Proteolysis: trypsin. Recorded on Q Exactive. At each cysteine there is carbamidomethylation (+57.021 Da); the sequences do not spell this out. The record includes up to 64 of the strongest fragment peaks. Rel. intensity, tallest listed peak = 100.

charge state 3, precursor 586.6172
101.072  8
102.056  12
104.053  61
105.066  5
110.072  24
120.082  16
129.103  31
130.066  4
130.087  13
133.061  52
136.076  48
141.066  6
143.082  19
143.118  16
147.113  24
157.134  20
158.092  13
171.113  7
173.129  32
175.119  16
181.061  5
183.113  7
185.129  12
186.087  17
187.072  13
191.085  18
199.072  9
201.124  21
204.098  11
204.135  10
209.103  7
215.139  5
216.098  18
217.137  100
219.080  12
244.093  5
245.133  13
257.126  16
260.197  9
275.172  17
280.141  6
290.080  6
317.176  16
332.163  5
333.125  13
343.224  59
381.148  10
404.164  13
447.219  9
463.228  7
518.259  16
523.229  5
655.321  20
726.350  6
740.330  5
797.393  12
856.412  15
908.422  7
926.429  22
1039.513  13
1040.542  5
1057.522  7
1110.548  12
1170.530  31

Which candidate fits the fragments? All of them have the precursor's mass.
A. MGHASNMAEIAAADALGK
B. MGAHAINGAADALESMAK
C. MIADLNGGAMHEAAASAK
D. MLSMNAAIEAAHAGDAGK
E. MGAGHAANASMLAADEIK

Choice D, MLSMNAAIEAAHAGDAGK.

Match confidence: secure, 99%
Fragment ions:
mz,ion
102.056,imm. E
104.053,imm. M
110.072,imm. H
129.103,y1-H2O
130.087,y1-NH3
147.113,y1
204.135,y2
217.137,a2
244.093,int AGD
245.133,b2
257.126,int NAA
275.172,y3
280.141,int AAH
332.163,b3
333.125,int SMN
447.219,y5
518.259,y6
655.321,y7
726.350,y8
797.393,y9
908.422,y10-H2O
926.429,y10
1039.513,y11
1110.548,y12